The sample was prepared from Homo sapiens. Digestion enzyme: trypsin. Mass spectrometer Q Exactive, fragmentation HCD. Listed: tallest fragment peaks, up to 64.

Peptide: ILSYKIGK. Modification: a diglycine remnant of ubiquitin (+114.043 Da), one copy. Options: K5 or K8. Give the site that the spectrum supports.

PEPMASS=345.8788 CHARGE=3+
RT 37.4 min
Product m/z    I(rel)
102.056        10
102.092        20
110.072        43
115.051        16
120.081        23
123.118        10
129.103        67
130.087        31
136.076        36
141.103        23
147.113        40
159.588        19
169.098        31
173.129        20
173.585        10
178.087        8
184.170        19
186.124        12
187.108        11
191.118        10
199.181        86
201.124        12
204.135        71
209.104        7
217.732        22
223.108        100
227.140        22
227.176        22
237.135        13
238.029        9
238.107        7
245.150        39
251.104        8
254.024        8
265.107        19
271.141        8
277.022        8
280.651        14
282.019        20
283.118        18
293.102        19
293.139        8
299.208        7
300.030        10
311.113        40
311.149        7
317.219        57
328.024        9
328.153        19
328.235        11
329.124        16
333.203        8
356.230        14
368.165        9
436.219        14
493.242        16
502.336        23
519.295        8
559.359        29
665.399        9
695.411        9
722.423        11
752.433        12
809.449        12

ILSYK[+114.0429]IGK, with K5 as the site. Placement on K5 fits y1 at 147.113, y2 at 204.135 and y3 at 317.219; placement on K8 does not.

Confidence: firm
Annotated peaks: y1 at 147.113, y2 at 204.135, y3 at 317.219, y4 at 559.359, y5 at 722.423, y6 at 809.449, b2 at 227.176, y1-H2O at 129.103, y1-NH3 at 130.087, y2-H2O at 186.124, y2-NH3 at 187.108, y3-H2O at 299.208, a2 at 199.181, internal SYK[+114.0429] at 493.242, internal YK[+114.0429]I at 519.295, immonium Y at 136.076